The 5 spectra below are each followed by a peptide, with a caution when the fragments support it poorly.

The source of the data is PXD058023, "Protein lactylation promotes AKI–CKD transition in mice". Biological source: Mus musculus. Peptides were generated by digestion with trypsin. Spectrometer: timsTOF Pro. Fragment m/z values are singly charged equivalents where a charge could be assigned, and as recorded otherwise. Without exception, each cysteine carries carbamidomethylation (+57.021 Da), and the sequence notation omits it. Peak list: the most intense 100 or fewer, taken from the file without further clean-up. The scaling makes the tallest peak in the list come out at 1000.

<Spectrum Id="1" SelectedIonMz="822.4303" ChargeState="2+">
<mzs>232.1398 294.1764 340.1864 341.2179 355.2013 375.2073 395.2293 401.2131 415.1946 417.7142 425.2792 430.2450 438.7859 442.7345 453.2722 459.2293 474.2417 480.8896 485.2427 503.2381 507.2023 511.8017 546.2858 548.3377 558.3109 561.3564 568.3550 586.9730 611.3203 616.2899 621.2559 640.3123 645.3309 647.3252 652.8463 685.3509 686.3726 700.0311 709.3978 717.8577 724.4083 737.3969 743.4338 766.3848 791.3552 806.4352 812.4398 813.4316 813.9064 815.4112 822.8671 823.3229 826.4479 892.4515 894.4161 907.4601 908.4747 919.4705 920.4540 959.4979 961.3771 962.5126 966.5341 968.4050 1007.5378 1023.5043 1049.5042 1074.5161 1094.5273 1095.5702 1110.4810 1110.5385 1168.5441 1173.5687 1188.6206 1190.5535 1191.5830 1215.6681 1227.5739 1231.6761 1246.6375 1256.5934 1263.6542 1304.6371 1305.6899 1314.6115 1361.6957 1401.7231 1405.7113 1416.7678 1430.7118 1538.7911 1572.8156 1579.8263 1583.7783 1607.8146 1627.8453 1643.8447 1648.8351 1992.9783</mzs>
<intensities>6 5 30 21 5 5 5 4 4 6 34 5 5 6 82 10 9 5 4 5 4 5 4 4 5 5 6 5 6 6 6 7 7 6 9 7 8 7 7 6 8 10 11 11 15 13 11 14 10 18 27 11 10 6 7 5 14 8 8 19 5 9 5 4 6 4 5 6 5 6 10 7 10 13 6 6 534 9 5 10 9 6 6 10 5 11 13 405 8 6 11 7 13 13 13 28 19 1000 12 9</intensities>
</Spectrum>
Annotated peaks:
y2	232.1398
b3	340.1864
a4	425.2792
b4	453.2722
internal PK[hydroxyisobutyryl]MFG	647.3252
y11++	652.8463
precursor-H2O++	813.4316
precursor-NH3++	813.9064
y7	908.4747
y9	1094.5273
y10-H2O	1173.5687
y10	1191.5830
y12	1401.7231
precursor	1643.8447
Sequences that fit:
- IEPIPGESPK[hydroxyisobutyryl]MFGR | 30%

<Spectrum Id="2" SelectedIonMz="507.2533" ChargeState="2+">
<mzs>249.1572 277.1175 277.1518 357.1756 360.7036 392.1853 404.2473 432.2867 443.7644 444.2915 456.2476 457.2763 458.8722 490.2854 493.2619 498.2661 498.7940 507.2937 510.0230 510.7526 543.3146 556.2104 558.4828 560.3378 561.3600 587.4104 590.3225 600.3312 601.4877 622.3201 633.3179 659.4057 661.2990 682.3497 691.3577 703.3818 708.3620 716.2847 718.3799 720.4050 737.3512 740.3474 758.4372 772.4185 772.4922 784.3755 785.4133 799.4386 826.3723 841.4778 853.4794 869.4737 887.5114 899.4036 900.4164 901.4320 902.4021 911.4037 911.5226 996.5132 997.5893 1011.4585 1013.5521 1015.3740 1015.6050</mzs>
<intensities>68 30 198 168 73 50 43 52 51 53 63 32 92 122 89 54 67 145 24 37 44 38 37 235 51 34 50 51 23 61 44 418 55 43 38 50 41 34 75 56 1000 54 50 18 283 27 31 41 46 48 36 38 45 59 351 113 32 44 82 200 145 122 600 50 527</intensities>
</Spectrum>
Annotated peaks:
a2	249.1572
b2	277.1518
b3	392.1853
y3	404.2473
y5	622.3201
y6	737.3512
y7	900.4164
Sequences that fit:
- LYDSMK[Lactyl]GK | 55%
- LYDSMKGK[Lactyl] | 20%
The site of the modification is ambiguous.

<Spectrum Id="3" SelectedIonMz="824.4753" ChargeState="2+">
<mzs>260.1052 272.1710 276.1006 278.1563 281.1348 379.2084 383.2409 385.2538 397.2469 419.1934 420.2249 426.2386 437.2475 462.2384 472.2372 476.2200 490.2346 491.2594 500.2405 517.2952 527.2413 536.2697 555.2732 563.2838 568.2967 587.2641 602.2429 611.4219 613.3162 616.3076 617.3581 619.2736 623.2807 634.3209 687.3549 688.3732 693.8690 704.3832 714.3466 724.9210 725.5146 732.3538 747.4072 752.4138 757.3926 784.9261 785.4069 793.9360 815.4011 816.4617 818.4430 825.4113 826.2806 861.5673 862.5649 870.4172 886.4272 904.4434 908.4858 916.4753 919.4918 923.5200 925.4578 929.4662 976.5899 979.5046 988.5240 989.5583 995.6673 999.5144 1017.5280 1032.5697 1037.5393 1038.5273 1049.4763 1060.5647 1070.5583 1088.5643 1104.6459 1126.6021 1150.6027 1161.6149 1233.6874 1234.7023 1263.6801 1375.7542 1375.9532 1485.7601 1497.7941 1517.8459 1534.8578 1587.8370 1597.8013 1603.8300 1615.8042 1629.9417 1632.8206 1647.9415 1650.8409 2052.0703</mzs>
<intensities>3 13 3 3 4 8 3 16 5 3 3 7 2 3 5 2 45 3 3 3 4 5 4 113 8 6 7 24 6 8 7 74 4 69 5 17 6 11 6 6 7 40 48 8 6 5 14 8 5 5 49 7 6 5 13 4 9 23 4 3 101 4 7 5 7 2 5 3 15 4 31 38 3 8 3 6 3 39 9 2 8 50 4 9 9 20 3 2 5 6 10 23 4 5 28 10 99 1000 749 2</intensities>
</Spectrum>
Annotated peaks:
y2	272.1710
y3	385.2538
b3-H2O	397.2469
y5	611.4219
y10++	617.3581
y7	861.5673
y8	976.5899
b8	1037.5393
y9	1104.6459
b9	1150.6027
y10	1233.6874
b10	1263.6801
y12-NH3	1517.8459
y12	1534.8578
precursor	1647.9415
Sequences that fit:
- ISK[hydroxyisobutyryl]EQDHIIIIPR | 30%
- QQILEGLHLTSRPR | 20%
Another sequence also explains some of the peaks.

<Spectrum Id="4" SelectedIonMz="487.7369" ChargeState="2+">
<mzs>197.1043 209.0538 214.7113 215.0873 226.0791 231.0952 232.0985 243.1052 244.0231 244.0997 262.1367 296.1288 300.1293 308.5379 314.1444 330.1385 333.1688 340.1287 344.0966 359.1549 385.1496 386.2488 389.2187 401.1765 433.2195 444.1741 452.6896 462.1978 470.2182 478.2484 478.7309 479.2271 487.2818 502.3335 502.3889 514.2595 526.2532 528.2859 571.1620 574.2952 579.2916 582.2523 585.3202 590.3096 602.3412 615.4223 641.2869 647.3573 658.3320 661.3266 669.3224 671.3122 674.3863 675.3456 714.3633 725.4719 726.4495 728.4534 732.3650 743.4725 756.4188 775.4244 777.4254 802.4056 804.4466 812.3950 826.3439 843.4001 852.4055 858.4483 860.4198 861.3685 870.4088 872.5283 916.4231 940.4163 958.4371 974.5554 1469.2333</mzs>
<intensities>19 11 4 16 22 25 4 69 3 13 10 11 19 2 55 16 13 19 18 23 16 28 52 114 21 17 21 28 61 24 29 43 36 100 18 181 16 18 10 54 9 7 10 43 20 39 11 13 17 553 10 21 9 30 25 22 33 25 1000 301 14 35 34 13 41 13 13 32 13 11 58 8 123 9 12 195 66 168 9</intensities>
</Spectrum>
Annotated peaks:
b2-NH3	226.0791
b2	243.1052
y3	300.1293
b3	314.1444
y4	401.1765
precursor-H2O++	478.7309
precursor-NH3++	479.2271
y5	514.2595
b5	574.2952
y6	661.3266
b6	675.3456
b7	732.3650
y8-NH3	843.4001
y8	860.4198
Sequences that fit:
- NQAFLTGSH | 99%

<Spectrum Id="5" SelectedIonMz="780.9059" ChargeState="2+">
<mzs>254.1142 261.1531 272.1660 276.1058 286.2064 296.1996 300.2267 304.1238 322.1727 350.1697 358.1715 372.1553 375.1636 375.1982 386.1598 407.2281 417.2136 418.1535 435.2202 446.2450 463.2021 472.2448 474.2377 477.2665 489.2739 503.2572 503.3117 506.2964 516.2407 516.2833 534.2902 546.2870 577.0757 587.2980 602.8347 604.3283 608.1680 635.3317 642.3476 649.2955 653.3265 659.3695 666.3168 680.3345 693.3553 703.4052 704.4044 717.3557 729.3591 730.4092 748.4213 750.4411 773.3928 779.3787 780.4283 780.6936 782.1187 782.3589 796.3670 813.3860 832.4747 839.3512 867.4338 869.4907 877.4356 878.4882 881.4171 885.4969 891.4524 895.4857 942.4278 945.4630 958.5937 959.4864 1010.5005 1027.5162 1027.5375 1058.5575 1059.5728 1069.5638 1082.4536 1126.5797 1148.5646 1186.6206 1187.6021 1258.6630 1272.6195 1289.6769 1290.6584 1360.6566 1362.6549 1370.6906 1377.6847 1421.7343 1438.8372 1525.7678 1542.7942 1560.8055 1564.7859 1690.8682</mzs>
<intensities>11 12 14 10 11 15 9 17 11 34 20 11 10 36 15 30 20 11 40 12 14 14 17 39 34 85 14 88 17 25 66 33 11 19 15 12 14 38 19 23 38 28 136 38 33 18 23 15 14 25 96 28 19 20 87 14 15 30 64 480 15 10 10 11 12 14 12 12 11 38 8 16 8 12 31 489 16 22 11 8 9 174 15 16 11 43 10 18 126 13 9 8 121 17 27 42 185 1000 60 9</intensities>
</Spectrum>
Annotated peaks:
y2	261.1531
internal SYV	350.1697
y3-NH3	358.1715
y3	375.1982
a4	407.2281
b4-H2O	417.2136
b4	435.2202
internal YVK[hydroxyisobutyryl]	477.2665
y4	503.2572
a5	506.2964
b5-H2O	516.2833
b5	534.2902
y5-NH3	649.2955
internal K[hydroxyisobutyryl]FYQ	653.3265
y5	666.3168
y10-NH3++	680.3345
b6-H2O	730.4092
b6	748.4213
y6-NH3	796.3670
y6	813.3860
b7	895.4857
y7-NH3	1010.5005
y7	1027.5162
b8	1058.5575
y8	1126.5797
b9	1186.6206
y9-NH3	1272.6195
y9	1289.6769
precursor	1560.8055
Sequences that fit:
- LASYVK[hydroxyisobutyryl]FYQNNK | 90%